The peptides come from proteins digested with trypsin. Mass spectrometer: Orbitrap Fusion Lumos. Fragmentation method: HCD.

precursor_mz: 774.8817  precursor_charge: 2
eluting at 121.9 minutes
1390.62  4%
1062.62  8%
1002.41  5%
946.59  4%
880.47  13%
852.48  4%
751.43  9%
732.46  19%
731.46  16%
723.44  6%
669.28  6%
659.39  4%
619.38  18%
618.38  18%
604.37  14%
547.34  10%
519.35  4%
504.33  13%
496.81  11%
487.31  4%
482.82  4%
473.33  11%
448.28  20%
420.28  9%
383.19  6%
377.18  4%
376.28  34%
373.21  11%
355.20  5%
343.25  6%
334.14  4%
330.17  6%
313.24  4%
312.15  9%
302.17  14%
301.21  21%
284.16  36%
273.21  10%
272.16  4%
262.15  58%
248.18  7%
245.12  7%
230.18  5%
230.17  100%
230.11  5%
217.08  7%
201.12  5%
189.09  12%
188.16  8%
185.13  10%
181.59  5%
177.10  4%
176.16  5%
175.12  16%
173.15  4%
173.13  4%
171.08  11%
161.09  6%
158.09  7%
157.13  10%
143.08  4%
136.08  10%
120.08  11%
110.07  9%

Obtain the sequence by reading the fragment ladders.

In neutral form, the 2+ precursor at m/z 774.8817 has a mass of 1547.749 Da.

y ladder, starting at 19.018 for water plus a proton, read from the C-terminus:
y1 175.12: +156.10 = R
y2 262.15: +87.03 = S
y3 377.18: +115.03 = D
y5 669.28: +292.10 = a gap that fits E + Y (order open)
y? 1002.41: +333.13 = a gap that fits F + W, or M(+15.99) + W (order open)
Gap from the last y ion to MH+: 546.35 = a gap that this step does not resolve

b series read N-terminus first; origin at a proton (1.007):
b1 301.21: +300.20 = A with the terminal +229.16
b2 448.28: +147.07 = F
b3 547.34: +99.06 = V
b4 604.37: +57.03 = G
b5 751.43: +147.06 = F
b6 880.47: +129.04 = E

Sequence with mass gaps: [TMT6plex]-AFVGFE<gap 292.10>DSR.

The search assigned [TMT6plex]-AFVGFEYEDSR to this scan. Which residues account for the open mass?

YE accounts for the 292.10 gap (calc. 292.106).
Peptide mass: 1547.746 Da (calculated).

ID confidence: 0.99
Fragment annotation:
y1 +R: 175.12
y2 +S: 262.15
y3 +D: 377.18
y5 +YE: 669.28
y8 +GFE: 1002.41
b1 +[TMT6plex]-A: 301.21
b2 +F: 448.28
b3 +V: 547.34
b4 +G: 604.37
b5 +F: 751.43
b6 +E: 880.47
y1-NH3: 158.09
y2-NH3: 245.12
a1: 273.21
a2: 420.28
a3: 519.35
a5: 723.44
a6: 852.48
GFE internal: 334.14
imm. F: 120.08
imm. Y: 136.08
intact tag: 230.17